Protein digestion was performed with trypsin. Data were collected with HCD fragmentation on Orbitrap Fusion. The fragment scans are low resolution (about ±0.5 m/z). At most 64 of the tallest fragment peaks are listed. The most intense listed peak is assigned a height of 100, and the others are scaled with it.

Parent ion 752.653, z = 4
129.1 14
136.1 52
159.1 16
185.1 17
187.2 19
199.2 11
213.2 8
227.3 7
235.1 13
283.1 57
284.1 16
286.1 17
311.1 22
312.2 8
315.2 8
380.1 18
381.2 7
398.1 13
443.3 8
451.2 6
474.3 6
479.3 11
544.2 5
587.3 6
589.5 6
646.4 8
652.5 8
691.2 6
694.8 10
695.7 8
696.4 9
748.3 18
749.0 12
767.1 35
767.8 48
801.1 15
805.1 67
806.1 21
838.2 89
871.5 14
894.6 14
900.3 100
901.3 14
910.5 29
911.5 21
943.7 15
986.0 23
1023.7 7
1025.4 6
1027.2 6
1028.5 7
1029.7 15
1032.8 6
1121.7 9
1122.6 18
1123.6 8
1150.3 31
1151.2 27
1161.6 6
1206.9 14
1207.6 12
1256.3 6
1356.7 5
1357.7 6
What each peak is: {"900.3": "y25(3+)", "838.2": "y23(3+)", "805.1": "y22(3+)", "283.1": "a2", "136.1": "imm(Y)", "767.1": "y21(3+)", "1150.3": "y21(2+)", "910.5": "y8", "311.1": "b2", "911.5": "y8 isotope", "380.1": "b3-H2O", "1122.6": "y10", "286.1": "y2-H2O", "943.7": "b17(2+)", "1206.9": "y22(2+)", "398.1": "b3", "479.3": "b4-H2O", "1121.7": "y20(2+)", "1123.6": "y10 isotope", "652.5": "y17(3+)", "381.2": "b3-H2O isotope", "691.2": "b6-H2O", "474.3": "y4", "587.3": "y5", "1357.7": "y12 isotope", "1256.3": "y23(2+)", "1356.7": "y12"}
Plausible peptides:
#1 YFSVVIGGDDVQN[Deamidated]KKPHPDPLLLVAER (60%)
#2 YFSVVIGGDDVQ[Deamidated]NKKPHPDPLLLVAER (30%)
Too few site-determining ions to place the modification firmly.
Precursor neutral mass: 3006.583 Da